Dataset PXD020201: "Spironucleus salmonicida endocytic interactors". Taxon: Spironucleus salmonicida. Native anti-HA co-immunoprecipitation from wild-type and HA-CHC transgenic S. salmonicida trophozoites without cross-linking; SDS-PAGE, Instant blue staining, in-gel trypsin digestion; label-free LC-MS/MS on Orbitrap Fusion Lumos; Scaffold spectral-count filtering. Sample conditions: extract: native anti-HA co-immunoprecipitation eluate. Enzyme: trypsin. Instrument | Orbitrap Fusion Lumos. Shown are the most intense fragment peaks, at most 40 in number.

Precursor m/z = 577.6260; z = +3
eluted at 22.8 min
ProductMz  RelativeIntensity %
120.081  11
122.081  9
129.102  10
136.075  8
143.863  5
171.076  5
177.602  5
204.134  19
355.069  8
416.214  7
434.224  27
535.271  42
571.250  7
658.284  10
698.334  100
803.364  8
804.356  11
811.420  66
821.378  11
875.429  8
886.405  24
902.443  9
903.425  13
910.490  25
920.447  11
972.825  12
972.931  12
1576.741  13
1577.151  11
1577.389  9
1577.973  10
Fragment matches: y2 = 204.13, y4 = 434.22, y5 = 535.27, y6 = 698.33, y7 = 811.42, y8 = 910.49, b7 = 821.38, b8 = 920.45, y1-H2O = 129.10, y4-H2O = 416.21, b7-H2O = 803.36, b7-NH3 = 804.36, b8-H2O = 902.44, b8-NH3 = 903.43, imm F = 120.08, imm Y = 136.08
Top candidate: QSDKFSQVIYTTEGK
Est. probability: 90%
Chemical formula: C76H119N19O27 | Bonds covered: 6 of 14 | Organism: Spironucleus salmonicida | Observed mass: 1729.856 Da | Residues the ladder does not order: Q1-Q7, T12-E13, G14-K15